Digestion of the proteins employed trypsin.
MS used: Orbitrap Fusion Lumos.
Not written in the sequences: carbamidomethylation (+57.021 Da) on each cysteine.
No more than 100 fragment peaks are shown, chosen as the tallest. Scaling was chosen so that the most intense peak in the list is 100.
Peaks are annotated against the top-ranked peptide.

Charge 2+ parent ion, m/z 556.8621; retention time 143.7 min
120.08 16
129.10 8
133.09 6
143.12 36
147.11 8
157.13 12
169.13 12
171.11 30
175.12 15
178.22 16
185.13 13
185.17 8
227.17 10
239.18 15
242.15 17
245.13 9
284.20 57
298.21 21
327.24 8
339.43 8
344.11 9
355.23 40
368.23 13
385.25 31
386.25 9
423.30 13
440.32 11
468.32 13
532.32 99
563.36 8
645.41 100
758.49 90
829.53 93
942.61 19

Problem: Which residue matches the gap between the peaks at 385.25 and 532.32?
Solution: The residue matching the gap of 147.07 is phenylalanine (F), residue mass 147.07.

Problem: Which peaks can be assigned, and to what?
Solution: 175.12 y(1) +R; 385.25 y(3) +PL; 532.32 y(4) +F; 645.41 y(5) +L; 758.49 y(6) +L; 829.53 y(7) +A; 942.61 y(8) +L; 171.11 b(2) +GL; 284.20 b(3) +L; 355.23 b(4) +A; 468.32 b(5) +L; 368.23 y(3)-17; 143.12 a(2); 327.24 a(4); 440.32 a(5); 157.13 int. LA-28; 185.13 int. LA; 227.17 int. LL; 245.13 int. FP; 298.21 int. LLA; 120.08 F immonium

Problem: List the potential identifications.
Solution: {"GLLALLFPLR": "99%"}

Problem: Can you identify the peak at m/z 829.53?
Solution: The annotation at m/z 829.53 is y(7), which stands for the last 7 residues (ALLFPLR), charge 1+.

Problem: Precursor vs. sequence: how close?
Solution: Calculation gives m/z 556.8632, hence an error of -1.9 ppm.